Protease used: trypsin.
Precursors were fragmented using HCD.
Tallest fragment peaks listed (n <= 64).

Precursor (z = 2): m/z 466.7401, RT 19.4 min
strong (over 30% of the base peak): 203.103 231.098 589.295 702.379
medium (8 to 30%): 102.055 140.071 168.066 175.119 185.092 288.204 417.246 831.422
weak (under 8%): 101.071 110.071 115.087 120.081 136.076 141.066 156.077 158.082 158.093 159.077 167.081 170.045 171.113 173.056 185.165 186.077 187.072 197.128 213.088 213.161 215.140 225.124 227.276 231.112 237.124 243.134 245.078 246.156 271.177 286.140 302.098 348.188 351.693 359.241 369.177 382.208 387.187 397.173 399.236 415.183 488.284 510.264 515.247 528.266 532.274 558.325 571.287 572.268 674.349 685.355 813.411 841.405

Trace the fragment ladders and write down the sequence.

The precursor appears at m/z 466.7401 with charge 2+; its neutral mass is 931.466 Da.

The y series is read from the C-terminus and starts from water plus a proton (19.018):
y1 175.119: +156.101 = R
y2 288.204: +113.085 = L/I
y3 417.246: +129.042 = E
y4 532.274: +115.028 = D
y5 589.295: +57.021 = G
y6 702.379: +113.084 = L/I
y7 831.422: +129.043 = E
Step from the final y ion to the whole peptide (MH+): 101.05 = T

Result: TELGDELR, 931.461 Da (calculated). Caveat: nothing in these steps tells L from I.

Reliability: 0.99
Assignments: 175.119 is y1, 288.204 is y2, 417.246 is y3, 532.274 is y4, 589.295 is y5, 702.379 is y6, 351.693 is y6(2+), 831.422 is y7, 231.098 is b2, 158.093 is y1-17, 271.177 is y2-17, 399.236 is y3-18, 515.247 is y4-17, 571.287 is y5-18, 572.268 is y5-17, 685.355 is y6-17, 813.411 is y7-18, 213.088 is b2-18, 203.103 is a2, 171.113 is int(LG), 173.056 is int(GD), 215.140 is int(EL-28), 225.124 is int(EL-18), 243.134 is int(EL), 245.078 is int(DE), 286.140 is int(LGD), 302.098 is int(GDE), 415.183 is int(ELGD), 102.055 is imm. E